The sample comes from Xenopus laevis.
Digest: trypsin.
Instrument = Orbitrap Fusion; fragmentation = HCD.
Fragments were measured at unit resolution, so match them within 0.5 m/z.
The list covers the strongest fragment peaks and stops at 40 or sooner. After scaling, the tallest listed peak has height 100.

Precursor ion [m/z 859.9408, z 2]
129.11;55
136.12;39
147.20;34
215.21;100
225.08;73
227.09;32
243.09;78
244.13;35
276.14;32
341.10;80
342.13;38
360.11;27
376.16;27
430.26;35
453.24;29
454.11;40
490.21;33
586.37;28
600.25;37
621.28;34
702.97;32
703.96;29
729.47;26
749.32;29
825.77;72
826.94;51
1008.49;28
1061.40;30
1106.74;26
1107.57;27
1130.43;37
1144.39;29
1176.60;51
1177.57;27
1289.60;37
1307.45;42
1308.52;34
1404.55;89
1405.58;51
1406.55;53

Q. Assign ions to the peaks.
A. 147.20 y1 +K, 490.21 y5, 621.28 y6 +M, 749.32 y7 +Q, 1061.40 y10 +ALQ, 1176.60 y11 +D, 1289.60 y12 +L, 430.26 b4, 729.47 b7 +LDA, 129.11 y1-H2O, 1177.57 y11 isotope

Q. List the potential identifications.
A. TSQLLDALQQMSANAK
P(correct): 0.99

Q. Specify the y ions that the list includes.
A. y1, y5, y6, y7, y10, y11 and y12.

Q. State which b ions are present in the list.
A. b4 and b7.

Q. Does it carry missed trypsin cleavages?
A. No missed sites.